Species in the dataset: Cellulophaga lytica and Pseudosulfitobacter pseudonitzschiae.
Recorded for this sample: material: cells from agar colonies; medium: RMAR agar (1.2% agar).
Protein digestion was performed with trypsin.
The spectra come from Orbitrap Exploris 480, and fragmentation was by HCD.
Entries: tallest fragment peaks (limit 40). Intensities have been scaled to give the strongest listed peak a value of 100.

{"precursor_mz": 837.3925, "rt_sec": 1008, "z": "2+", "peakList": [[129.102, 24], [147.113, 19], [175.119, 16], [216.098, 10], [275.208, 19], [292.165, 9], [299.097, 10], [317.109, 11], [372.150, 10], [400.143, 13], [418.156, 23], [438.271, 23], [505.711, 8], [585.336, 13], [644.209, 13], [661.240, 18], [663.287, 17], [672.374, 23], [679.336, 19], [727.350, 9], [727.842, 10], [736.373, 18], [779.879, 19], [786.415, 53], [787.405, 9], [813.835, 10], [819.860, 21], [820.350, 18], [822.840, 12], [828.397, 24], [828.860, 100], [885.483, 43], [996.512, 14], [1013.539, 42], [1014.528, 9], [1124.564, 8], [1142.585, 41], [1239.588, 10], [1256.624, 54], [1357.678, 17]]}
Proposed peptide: DSNTNEQVNSFYKK [0.99]
Mods: none; Chemical formula: C71H108N20O27; Monoisotopic mass: 1672.7693 Da; Precursor error: +0.7 ppm; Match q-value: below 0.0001; Protein match: N(4)-(Beta-N-acetylglucosaminyl)-L-asparaginase (Celly_1845, F0RC34); Residues: 316-329; Neutral mass: 1672.770 Da
Ions assigned: y1-H2O = 129.102, y1 = 147.113, int(NT) = 216.098, y2 = 275.208, int(YK) = 292.165, b3-H2O = 299.097, b3 = 317.109, int(NEQ) = 372.150, b4-H2O = 400.143, b4 = 418.156, y3 = 438.271, y4 = 585.336, b6-NH3 = 644.209, b6 = 661.240, y5 = 672.374, y11 2+ = 679.336, y12-H2O 2+ = 727.350, y12-NH3 2+ = 727.842, y13 2+ = 779.879, y6 = 786.415, p-H2O 2+ = 828.397, y7 = 885.483, y8-NH3 = 996.512, y8 = 1013.539, y9-H2O = 1124.564, y9 = 1142.585, y10-NH3 = 1239.588, y10 = 1256.624, y11 = 1357.678